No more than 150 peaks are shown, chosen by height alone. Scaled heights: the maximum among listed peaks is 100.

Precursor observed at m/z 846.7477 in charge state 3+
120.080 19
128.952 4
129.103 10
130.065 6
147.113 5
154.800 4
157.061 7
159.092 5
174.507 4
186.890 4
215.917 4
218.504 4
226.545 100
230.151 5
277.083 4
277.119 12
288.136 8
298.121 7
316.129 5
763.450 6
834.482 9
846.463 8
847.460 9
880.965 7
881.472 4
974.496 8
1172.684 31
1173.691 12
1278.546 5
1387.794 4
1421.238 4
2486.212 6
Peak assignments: 1172.684 = y(11), 120.080 = imm. F, 1173.691 = y(11) M+1, 834.482 = y(8), 288.136 = a(2), 298.121 = b(2)-H2O, 880.965 = y(16)^2, 763.450 = y(7), 159.092 = imm. W, 316.129 = b(2), 881.472 = y(16)^2 M+1
Potential peptides:
1. EWFEWDDETKPLQAGTGLIFR: 0.90
Chemical formula: C118H168N28O35 | Calculated mass: 2537.2227 Da | Bonds covered: 5 of 20 | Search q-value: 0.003 | Protein match: Fatty acid synthase subunit alpha (FOMPIDRAFT_96274, S8EEG1) | Protein positions: 1458-1478 | Observed mass: 2537.221 Da

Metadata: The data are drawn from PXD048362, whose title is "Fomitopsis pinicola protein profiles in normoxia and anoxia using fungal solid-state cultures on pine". Organism of origin: Fomitopsis pinicola. Proteolysis was carried out with trypsin. The experiment used Orbitrap Exploris 480 as its mass spectrometer.